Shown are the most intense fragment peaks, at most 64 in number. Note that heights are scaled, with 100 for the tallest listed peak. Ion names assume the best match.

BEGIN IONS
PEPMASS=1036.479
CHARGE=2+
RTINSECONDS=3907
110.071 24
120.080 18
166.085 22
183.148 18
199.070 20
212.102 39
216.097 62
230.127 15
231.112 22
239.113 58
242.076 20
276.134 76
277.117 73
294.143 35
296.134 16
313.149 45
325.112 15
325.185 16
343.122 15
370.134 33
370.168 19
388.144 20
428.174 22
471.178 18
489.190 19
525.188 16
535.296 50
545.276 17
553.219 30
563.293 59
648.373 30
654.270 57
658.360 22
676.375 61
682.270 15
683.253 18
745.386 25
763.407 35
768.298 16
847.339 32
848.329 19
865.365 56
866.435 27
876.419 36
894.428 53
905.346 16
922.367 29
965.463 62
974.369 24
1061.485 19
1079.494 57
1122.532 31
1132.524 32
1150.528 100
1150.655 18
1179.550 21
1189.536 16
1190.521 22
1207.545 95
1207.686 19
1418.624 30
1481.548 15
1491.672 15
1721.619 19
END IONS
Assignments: imm H at 110.071; imm F at 120.080; y1 at 166.085; int(GPG) at 212.102; b2 at 239.113; y2-H2O at 276.134; y2-NH3 at 277.117; y2 at 294.143; b3 at 296.134; int(PNT) at 313.149; int(GPGI) at 325.185; int(GPNT) at 370.168; int(NTN[Deamidated]G) at 388.144; int(PNTN[Deamidated]) at 428.174; a6 at 535.296; b6-H2O at 545.276; y5 at 553.219; b6 at 563.293; y6 at 654.270; b7-H2O at 658.360; b7 at 676.375; b8 at 763.407; y8 at 865.365
Potential peptides:
  HTGPGILSMANAGPNTN[Deamidated]GSQF: 75%
  HTGPGILSMANAGPN[Deamidated]TNGSQF: 20%
Same sequence; the site is what is uncertain.
Protein: Peptidyl-prolyl cis-trans isomerase A (PPIA, P62937)
Location: 92-112

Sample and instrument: The material is from Homo sapiens. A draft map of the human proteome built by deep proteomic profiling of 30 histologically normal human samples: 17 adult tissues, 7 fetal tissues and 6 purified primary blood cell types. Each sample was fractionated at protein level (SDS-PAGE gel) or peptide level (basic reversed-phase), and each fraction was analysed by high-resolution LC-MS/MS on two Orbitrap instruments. Sample conditions: clinical group: histologically normal; time: adult; material: ovary; extract: basic reversed-phase peptide fractionation; method: basic reversed-phase fractionation, LTQ Orbitrap Elite; fraction: 14. Note that fragmentation was by HCD.